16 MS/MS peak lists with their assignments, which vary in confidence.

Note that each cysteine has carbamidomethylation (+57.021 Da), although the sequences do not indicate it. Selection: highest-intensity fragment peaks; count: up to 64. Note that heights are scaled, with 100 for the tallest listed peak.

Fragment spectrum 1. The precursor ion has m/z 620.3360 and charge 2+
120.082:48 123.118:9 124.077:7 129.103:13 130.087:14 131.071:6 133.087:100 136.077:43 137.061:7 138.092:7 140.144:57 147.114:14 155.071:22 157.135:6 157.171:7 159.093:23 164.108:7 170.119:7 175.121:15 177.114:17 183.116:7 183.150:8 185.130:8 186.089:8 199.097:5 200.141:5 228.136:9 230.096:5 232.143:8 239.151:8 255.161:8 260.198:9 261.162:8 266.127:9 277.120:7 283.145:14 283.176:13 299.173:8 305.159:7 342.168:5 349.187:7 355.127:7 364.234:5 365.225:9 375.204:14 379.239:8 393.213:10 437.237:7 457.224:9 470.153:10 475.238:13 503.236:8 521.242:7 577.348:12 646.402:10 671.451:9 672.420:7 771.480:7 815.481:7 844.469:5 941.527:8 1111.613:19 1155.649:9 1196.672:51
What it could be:
* [-17.0265]-QENDVINAILK [probable, 90%]
Chemical formula: C54H90N14O19; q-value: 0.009; Taxon: Homo sapiens
Peak labels: y1-H2O 129.103 | y1-NH3 130.087 | y1 147.114 | y2 260.198 | b3 355.127 | b4 470.153 | y6 671.451 | y10-NH3 1111.613

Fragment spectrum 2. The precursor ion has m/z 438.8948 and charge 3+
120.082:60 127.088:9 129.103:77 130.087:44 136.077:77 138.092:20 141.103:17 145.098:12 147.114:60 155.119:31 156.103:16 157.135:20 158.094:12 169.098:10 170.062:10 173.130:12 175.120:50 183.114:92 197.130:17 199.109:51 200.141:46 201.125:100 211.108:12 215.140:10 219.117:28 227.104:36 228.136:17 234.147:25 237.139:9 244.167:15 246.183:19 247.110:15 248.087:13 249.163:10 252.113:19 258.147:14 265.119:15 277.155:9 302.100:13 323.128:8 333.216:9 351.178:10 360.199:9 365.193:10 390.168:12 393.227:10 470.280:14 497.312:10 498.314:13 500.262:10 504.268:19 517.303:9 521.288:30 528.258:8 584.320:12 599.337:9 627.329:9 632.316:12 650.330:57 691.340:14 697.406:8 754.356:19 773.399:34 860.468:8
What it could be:
* EVPEYLNHVSK [confident, 99%]
Chemical formula: C59H91N15O19; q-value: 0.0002; Taxon: Homo sapiens
Peak labels: y1-H2O 129.103 | y1-NH3 130.087 | imm(Y) 136.077 | y1 147.114 | a2 201.125 | b2-H2O 211.108 | y2 234.147 | y3 333.216 | NHV internal 351.178 | LNH internal 365.193 | PEY internal 390.168 | y4 470.280 | YLNH internal 528.258 | y5 584.320 | y6 697.406 | PEYLNH internal 754.356 | y7 860.468

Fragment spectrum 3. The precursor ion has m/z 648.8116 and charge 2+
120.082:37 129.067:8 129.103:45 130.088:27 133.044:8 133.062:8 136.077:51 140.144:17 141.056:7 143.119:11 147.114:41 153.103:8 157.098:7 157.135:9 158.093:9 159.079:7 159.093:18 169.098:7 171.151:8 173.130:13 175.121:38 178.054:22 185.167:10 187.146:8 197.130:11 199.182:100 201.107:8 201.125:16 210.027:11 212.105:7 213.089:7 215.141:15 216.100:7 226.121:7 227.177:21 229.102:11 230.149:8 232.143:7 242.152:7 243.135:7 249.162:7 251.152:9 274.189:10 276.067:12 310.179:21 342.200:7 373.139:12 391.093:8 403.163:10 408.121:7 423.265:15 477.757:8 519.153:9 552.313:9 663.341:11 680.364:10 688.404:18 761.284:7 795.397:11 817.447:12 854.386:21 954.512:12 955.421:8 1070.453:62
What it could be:
* LLDCDQELYK [confident, 99%]
Chemical formula: C56H89N13O20S; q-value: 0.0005; Taxon: Homo sapiens
Peak labels: y1-H2O 129.103 | y1-NH3 130.088 | imm(C(cam)) 133.044 | imm(Y) 136.077 | y1 147.114 | a2 199.182 | EL-CO internal 215.141 | b2 227.177 | EL internal 243.135 | DC internal 276.067 | y2 310.179 | b3 342.200 | DQE internal 373.139 | DCD internal 391.093 | y3 423.265 | DCDQ internal 519.153 | y4 552.313 | y5-NH3 663.341 | y5 680.364 | y6 795.397 | y7 955.421 | y8 1070.453

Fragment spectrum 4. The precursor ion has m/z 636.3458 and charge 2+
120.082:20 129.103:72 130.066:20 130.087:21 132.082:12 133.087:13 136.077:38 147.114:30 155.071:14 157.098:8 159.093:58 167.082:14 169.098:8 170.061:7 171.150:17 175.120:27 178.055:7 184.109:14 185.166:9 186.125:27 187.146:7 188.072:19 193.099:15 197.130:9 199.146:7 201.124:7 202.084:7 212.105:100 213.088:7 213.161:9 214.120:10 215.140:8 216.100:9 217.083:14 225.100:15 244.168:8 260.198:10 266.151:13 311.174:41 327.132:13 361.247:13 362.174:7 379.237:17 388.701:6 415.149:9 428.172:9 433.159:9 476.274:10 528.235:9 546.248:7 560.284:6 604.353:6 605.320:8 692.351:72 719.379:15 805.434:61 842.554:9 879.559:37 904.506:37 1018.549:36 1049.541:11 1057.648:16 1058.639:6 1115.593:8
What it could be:
* GVPNVISEDTLK [confident, 99%]
Chemical formula: C55H94N14O20; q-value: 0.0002; Taxon: Homo sapiens
Peak labels: a2 129.103 | y1-NH3 130.087 | y1 147.114 | b2 157.098 | y2 260.198 | VPN internal 311.174 | y3 361.247 | SEDT internal 433.159 | y4 476.274 | y5 605.320 | y6 692.351 | y7 805.434 | y8 904.506 | y9 1018.549 | y10 1115.593

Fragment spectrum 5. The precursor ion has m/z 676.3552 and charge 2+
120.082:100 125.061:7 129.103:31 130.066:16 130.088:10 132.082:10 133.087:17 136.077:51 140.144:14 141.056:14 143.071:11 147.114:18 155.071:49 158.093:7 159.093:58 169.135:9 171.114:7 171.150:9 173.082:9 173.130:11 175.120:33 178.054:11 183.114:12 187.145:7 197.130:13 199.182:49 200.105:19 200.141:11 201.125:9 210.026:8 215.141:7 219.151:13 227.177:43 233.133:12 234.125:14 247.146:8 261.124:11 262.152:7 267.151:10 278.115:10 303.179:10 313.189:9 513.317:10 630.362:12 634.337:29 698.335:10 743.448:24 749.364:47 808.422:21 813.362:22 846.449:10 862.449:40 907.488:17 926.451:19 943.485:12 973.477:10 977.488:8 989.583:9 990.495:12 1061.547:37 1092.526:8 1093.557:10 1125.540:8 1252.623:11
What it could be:
* LLAQIDASM[+15.9949]FAR [probable, 90%]
Chemical formula: C59H98N16O18S; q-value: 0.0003; Taxon: Homo sapiens
Peak labels: imm(F) 120.082 | y1-NH3 158.093 | y1 175.120 | a2 199.182 | b2 227.177 | LAQ internal 313.189 | y6-CH4SO 634.337 | y6 698.335 | y7-CH4SO 749.364 | y7 813.362 | y8-CH4SO 862.449 | y8 926.451 | y10-CH4SO 1061.547 | y10 1125.540

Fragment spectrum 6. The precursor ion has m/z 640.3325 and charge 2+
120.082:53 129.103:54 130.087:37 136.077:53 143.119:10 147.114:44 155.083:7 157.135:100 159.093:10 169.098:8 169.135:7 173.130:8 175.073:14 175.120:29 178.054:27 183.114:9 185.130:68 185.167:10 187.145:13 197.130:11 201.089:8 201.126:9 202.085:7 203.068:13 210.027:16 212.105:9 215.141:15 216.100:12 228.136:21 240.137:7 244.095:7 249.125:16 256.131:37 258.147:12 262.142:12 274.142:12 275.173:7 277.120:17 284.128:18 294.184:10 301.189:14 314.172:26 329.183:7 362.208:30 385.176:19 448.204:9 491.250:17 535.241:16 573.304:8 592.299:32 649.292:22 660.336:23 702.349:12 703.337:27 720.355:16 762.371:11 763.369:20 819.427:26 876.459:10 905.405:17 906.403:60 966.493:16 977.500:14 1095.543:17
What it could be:
* ALEFVQTESQK [confident, 99%]
Chemical formula: C56H90N14O20; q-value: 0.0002; Taxon: Homo sapiens
Peak labels: imm(F) 120.082 | y1-H2O 129.103 | y1-NH3 130.087 | y1 147.114 | a2 157.135 | b2 185.130 | SQ internal 216.100 | VQ internal 228.136 | EF-CO internal 249.125 | y2-NH3 258.147 | y2 275.173 | EF internal 277.120 | b3 314.172 | VQT internal 329.183 | y3 362.208 | y4 491.250 | y5 592.299 | y6-H2O 702.349 | y6-NH3 703.337 | y6 720.355 | y7 819.427 | y8 966.493 | y9 1095.543

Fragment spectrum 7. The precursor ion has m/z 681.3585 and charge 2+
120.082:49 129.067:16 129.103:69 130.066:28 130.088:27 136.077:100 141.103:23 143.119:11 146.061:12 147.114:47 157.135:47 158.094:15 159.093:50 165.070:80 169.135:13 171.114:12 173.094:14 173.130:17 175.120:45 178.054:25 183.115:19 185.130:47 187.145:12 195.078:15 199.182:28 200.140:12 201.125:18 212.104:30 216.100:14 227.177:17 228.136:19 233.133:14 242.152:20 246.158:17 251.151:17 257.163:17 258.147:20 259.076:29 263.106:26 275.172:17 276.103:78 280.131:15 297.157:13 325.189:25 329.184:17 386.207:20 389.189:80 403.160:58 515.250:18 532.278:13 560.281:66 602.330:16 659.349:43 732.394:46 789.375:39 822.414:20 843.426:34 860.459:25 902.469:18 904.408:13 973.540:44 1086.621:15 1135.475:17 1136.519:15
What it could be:
* M[+15.9949]QLLQSLQEQK [confident, 99%]
Chemical formula: C57H100N16O20S; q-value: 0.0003; Taxon: Homo sapiens
Peak labels: y1-H2O 129.103 | y1-NH3 130.088 | y1 147.114 | b2-CH4SO 212.104 | y2-H2O 257.163 | y2-NH3 258.147 | b2-NH3 259.076 | y2 275.172 | b2 276.103 | b3-CH4SO 325.189 | LQS internal 329.184 | y3-H2O 386.207 | b3 389.189 | y4-NH3 515.250 | y4 532.278 | y6 732.394 | y7-NH3 843.426 | y7 860.459 | y8 973.540 | y9 1086.621

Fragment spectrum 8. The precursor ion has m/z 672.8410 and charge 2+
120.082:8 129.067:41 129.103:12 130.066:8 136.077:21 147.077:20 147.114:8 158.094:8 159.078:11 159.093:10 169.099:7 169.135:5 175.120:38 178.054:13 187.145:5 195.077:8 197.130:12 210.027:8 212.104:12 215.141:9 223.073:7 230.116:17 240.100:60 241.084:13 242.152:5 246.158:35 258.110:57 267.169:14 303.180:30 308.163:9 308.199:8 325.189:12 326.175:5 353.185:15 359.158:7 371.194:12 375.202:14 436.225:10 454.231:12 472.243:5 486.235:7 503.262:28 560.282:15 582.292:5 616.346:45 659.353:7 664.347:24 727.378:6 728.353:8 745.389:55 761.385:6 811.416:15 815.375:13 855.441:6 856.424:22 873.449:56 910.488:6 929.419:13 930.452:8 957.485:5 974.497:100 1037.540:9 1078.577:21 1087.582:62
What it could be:
* EQLTQELQEAR [confident, 99%]
Chemical formula: C55H93N17O22; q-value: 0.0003; Taxon: Homo sapiens
Peak labels: y1-NH3 158.094 | y1 175.120 | LT-CO internal 187.145 | LT-H2O internal 197.130 | LT internal 215.141 | a2 230.116 | b2-H2O 240.100 | b2-NH3 241.084 | QL internal 242.152 | y2 246.158 | b2 258.110 | b3-H2O 353.185 | TQE internal 359.158 | b3 371.194 | y3 375.202 | b4-H2O 454.231 | b4 472.243 | y4-NH3 486.235 | y4 503.262 | b5-H2O 582.292 | y5 616.346 | y6-H2O 727.378 | y6 745.389 | y7-H2O 855.441 | y7-NH3 856.424 | y7 873.449 | y8 974.497 | y9 1087.582

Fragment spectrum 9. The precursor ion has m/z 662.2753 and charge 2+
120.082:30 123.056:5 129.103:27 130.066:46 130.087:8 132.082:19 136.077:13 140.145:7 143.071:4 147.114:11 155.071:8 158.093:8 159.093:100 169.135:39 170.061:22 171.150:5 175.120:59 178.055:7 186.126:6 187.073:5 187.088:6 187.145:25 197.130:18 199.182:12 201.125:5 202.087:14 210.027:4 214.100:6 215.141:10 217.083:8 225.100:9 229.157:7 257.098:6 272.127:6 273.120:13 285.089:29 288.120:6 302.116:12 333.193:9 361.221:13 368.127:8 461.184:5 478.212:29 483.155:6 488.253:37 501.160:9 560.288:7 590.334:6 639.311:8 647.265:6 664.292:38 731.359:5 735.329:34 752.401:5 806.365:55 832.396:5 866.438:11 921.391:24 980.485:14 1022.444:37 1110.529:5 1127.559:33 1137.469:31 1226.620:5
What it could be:
* WDTDAAWGMDR [confident, 99%]
Chemical formula: C57H78N16O19S; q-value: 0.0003; Taxon: Homo sapiens
Peak labels: y1-NH3 158.093 | imm(W) 159.093 | y1 175.120 | DA internal 187.073 | DT internal 217.083 | y2-NH3 273.120 | TDA internal 288.120 | b2 302.116 | y4-NH3 461.184 | y4 478.212 | y5-NH3 647.265 | y5 664.292 | y6 735.329 | y7 806.365 | y8 921.391 | y9 1022.444 | y10 1137.469

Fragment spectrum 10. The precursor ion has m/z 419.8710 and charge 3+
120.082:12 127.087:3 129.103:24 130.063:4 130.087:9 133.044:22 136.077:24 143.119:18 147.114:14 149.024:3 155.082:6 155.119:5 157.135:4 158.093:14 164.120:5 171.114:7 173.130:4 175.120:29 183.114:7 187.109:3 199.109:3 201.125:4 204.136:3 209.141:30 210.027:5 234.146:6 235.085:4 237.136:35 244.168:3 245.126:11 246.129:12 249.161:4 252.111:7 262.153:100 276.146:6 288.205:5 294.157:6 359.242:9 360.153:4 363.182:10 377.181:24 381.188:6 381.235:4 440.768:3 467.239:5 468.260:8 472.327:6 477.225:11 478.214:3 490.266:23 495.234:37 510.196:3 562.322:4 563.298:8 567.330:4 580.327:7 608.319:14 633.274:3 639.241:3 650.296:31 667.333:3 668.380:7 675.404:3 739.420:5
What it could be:
* HVGSNLCLDSR [confident, 99%]
Chemical formula: C50H84N18O18S; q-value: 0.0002; Taxon: Homo sapiens
Peak labels: imm(C(cam)) 133.044 | y1-NH3 158.093 | y1 175.120 | a2 209.141 | b2 237.136 | y2-NH3 245.126 | y2 262.153 | b3-H2O 276.146 | b3 294.157 | y3-NH3 360.153 | b4-H2O 363.182 | y3 377.181 | b4 381.188 | a5 467.239 | b5-H2O 477.225 | y4 490.266 | b5 495.234 | a6 580.327 | b6 608.319 | y5-NH3 633.274 | y5 650.296

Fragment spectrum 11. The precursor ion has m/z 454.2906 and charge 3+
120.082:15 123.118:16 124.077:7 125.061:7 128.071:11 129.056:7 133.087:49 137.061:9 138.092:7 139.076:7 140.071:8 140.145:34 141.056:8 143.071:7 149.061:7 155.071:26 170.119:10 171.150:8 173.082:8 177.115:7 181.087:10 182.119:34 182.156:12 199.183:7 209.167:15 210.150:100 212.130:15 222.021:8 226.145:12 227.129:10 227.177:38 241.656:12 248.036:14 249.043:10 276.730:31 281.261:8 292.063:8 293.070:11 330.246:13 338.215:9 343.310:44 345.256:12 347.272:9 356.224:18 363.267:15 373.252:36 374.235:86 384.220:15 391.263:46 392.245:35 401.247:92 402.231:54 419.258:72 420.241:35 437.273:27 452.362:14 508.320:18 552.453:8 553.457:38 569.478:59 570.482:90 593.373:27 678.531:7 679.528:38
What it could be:
* LLEKLYKVNLK [possible, 60%]
Peak labels: a2 199.183 | b2-H2O 209.167 | b2 227.177 | b3 356.224 | y3 374.235

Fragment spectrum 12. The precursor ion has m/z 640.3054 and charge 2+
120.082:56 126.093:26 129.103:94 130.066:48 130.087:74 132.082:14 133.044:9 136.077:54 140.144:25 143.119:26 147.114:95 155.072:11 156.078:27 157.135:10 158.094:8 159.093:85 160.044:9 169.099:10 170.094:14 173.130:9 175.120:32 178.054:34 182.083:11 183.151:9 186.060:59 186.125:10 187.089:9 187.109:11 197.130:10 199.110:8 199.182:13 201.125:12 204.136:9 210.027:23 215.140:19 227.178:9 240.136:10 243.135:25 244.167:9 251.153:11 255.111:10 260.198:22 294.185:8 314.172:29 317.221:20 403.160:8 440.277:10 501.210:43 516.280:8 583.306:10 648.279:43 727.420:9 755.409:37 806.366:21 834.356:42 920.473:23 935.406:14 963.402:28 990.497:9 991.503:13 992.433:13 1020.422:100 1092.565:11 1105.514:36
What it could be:
* DRNDFWEGIK [confident, 99%]
Chemical formula: C57H82N16O18; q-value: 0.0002; Taxon: Homo sapiens
Peak labels: imm(F) 120.082 | y1-H2O 129.103 | y1-NH3 130.087 | y1 147.114 | imm(W) 159.093 | b2-NH3 255.111 | y2 260.198 | y3 317.221 | b4 501.210 | b5 648.279 | a6 806.366 | b6 834.356 | a7 935.406 | b7 963.402 | a8 992.433 | b8 1020.422

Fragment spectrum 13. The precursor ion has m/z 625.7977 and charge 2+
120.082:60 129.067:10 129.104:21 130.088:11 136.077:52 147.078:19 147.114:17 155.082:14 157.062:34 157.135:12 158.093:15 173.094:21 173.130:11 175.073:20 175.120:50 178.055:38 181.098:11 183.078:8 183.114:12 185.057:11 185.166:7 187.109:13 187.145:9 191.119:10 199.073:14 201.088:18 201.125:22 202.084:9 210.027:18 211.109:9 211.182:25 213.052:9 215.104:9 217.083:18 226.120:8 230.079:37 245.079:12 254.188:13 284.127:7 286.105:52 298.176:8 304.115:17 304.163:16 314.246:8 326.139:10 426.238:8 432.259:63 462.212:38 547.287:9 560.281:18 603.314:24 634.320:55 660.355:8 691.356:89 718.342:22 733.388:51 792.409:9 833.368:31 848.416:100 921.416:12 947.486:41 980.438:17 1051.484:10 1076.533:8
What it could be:
* SSEVDVSDLGSR [confident, 99%]
Chemical formula: C49H83N15O23; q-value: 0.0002; Taxon: Homo sapiens
Peak labels: a2 147.078 | b2-H2O 157.062 | y1-NH3 158.093 | b2 175.073 | y1 175.120 | b3-H2O 286.105 | b3 304.115 | y4 432.259 | y5 547.287 | y6 634.320 | y7 733.388 | y8 848.416 | y9 947.486 | y10 1076.533

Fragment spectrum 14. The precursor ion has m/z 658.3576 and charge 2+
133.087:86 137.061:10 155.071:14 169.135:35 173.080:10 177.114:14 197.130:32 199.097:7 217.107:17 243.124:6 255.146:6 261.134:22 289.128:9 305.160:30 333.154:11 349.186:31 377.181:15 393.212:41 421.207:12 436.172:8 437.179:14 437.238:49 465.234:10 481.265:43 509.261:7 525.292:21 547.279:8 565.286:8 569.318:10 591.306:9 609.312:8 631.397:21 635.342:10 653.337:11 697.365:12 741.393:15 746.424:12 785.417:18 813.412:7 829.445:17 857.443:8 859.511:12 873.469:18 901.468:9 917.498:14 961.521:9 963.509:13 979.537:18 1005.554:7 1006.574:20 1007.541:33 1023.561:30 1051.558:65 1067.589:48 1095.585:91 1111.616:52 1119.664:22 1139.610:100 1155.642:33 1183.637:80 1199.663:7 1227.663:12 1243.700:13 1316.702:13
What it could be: no peptide assigned

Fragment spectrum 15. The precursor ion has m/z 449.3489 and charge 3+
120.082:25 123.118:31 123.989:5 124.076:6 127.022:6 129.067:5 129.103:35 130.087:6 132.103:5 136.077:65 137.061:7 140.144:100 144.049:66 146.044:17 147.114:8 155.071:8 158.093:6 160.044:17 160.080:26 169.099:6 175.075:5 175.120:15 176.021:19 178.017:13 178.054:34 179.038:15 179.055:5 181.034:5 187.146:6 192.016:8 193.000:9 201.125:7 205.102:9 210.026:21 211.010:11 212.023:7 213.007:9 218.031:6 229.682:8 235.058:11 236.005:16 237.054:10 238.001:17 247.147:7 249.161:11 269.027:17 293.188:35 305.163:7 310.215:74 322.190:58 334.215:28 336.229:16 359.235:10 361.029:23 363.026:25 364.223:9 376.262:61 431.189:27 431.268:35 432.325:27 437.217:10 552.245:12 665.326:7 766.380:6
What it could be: no peptide assigned

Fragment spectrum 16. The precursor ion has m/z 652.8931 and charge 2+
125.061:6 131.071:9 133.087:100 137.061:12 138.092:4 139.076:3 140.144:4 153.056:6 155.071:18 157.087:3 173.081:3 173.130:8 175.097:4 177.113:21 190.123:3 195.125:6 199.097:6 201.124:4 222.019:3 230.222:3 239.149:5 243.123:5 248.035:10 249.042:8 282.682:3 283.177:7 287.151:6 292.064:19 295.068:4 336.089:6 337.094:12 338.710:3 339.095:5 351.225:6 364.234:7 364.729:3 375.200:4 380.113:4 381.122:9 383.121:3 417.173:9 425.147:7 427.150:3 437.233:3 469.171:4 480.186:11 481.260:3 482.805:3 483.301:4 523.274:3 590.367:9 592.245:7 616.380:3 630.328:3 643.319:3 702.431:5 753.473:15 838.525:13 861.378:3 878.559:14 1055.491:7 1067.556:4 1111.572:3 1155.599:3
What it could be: none found

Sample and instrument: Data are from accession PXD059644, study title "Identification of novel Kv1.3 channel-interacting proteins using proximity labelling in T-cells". The material is from Homo sapiens. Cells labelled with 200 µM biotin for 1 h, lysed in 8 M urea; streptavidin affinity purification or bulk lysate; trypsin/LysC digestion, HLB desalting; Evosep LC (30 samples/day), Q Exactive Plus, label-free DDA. The proteins underwent trypsin digestion. Fragments with a clear isotope pattern were recalculated as singly charged ions.